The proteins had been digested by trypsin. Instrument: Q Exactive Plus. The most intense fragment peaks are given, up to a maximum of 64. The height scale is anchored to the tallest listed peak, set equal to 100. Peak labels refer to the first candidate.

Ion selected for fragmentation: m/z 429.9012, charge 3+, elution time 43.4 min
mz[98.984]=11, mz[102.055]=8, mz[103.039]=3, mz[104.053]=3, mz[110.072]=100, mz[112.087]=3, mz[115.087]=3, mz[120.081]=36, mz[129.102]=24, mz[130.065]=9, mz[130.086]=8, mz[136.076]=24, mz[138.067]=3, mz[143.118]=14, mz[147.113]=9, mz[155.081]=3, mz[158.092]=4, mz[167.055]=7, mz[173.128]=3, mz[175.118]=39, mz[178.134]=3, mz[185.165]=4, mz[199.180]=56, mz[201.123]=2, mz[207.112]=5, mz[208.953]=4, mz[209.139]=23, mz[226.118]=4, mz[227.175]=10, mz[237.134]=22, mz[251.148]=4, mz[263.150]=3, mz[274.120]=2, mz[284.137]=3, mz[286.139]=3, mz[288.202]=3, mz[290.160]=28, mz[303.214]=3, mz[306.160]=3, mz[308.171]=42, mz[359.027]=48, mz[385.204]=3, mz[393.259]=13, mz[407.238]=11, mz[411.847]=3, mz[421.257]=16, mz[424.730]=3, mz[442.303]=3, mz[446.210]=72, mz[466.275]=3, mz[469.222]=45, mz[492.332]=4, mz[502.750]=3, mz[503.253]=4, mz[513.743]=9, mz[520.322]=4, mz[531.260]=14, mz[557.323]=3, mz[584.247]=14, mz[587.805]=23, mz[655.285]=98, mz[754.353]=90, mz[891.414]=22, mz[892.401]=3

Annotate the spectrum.
y1 (175.118), y2 (306.160), y3 (469.222), y4 (584.247), y5 (655.285), y6 (754.353), y7 (891.414), y7^2 (446.210), y8^2 (502.750), y9^2 (531.260), y10^2 (587.805), b2 (227.175), y1-NH3 (158.092), a2 (199.180), internal-HV-CO (209.139), internal-HV (237.134), internal-LH (251.148), internal-VAD (286.139), internal-GLH (308.171), internal-GLHV (407.238), internal-LGLH (421.257), imm M (104.053), imm H (110.072), imm R-NH3 (112.087), imm Y (136.076), y8^2+i (503.253)

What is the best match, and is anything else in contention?
- ILGLHVADYMR (confidence 99%)

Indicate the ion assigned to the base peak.
The peak at m/z 110.072 belongs to imm H, i.e. the immonium ion of histidine.

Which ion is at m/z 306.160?
The peak at m/z 306.160 is y2: the last 2 residues (MR), charge 1+.

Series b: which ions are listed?
b2.

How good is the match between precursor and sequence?
The m/z should be 429.9008 in theory, so the error is +1.0 ppm.